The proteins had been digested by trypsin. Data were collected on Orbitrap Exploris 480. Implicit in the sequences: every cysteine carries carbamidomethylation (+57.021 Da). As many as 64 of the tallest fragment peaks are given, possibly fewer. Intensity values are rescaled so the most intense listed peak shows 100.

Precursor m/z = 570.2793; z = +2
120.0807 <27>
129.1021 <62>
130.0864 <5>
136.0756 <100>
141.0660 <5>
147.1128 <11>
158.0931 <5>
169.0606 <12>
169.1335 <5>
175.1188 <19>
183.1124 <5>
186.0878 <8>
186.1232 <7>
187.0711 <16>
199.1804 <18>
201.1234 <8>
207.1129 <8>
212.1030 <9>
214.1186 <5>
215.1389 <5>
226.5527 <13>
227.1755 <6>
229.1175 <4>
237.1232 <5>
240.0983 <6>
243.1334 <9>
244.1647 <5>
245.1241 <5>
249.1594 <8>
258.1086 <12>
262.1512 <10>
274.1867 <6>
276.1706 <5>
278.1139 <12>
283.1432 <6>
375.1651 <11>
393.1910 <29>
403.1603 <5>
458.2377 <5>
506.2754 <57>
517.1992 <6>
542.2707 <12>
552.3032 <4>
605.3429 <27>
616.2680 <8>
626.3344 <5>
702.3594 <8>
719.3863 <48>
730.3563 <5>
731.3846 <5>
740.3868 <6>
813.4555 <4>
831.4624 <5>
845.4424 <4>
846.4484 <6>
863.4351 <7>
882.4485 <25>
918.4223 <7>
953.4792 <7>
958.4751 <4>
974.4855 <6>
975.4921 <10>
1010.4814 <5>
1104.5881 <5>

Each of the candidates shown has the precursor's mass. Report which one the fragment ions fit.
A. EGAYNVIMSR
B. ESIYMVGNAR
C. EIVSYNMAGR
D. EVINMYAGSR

Result: A, EGAYNVIMSR. Tally of matched b and y ions: 10 for A, 1 for B, 2 for C and 3 for D.

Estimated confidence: 0.99
What each peak is: 136.0756 is immonium Y, 506.2754 is y4, 719.3863 is y6, 393.1910 is y3, 605.3429 is y5, 882.4485 is y7, 175.1188 is y1, 187.0711 is b2, 278.1139 is YN internal, 258.1086 is b3, 169.0606 is b2-H2O, 262.1512 is y2, 616.2680 is b6-H2O, 702.3594 is y6-NH3, 953.4792 is y8, 186.1232 is NV-CO internal, 517.1992 is b5-H2O, 240.0983 is b3-H2O, 245.1241 is y2-NH3, 403.1603 is b4-H2O, 214.1186 is NV internal, 158.0931 is y1-NH3